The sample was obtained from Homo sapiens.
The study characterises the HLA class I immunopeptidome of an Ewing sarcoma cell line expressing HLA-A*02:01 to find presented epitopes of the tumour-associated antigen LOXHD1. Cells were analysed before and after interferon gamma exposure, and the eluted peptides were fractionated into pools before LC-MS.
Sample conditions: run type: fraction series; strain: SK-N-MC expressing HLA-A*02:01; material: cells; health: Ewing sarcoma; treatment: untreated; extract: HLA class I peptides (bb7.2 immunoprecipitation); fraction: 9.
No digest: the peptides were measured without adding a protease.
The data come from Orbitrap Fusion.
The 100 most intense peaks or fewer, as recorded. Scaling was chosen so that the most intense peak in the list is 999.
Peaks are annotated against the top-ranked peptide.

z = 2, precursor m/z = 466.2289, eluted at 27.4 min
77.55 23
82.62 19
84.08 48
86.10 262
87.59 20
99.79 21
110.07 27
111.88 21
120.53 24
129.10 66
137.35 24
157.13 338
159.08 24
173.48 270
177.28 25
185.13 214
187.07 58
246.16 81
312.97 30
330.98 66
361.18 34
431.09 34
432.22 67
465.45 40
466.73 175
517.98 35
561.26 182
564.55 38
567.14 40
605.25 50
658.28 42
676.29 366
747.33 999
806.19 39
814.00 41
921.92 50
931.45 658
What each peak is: 86.10 immonium L/I; 157.13 a2; 159.08 int. AD-28; 185.13 b2; 187.07 int. AD; 246.16 y2; 361.18 y3; 432.22 y4; 561.26 y5; 658.28 y6-18; 676.29 y6; 747.33 y7; 931.45 prec
Peptide candidates: {"ALADEADRA": "99%"}
Modifications: none
Molecular formula: C37H62N12O16
Precursor mass error: +2.8 ppm
Protein: Melanoma-associated antigen F1 (MAGEF1, Q9HAY2)
Position in protein: 276-284
Taxon: Homo sapiens
Precursor neutral mass: 930.443 Da
Stretches of unproven order: A1-L2, R8-A9